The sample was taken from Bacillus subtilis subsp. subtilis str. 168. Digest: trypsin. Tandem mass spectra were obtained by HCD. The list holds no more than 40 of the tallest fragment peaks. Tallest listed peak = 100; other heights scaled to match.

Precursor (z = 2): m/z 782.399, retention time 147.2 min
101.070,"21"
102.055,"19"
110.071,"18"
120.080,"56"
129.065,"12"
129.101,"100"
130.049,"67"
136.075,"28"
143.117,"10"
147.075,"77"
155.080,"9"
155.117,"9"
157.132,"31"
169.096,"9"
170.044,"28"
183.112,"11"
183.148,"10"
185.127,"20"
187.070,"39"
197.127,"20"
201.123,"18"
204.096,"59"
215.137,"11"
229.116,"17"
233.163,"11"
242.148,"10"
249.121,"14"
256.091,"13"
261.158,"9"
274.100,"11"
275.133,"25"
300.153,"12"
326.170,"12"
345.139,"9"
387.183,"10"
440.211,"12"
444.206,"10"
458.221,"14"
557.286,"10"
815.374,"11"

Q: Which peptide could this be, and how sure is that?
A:
  AIDSAVEELTFIAGQ, 99%

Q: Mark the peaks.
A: y1 147.075 | y1-NH3 130.049 | y2 204.096 | immonium F 120.080 | y2-NH3 187.070 | a2 157.132 | y3 275.133 | immonium Q 101.070 | LT-H2O internal 197.127 | b2 185.127 | immonium E 102.055 | ID-CO internal 201.123 | ID internal 229.116 | TF internal 249.121 | b5 458.221 | DSA-H2O internal 256.091 | b5-H2O 440.211 | y1-H2O 129.065 | b3 300.153 | LT internal 215.137 | FI-CO internal 233.163 | b8 815.374 | DSA internal 274.100 | IAG internal 242.148 | b4 387.183 | b6 557.286 | FI internal 261.158

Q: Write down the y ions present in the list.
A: y1, y2 and y3.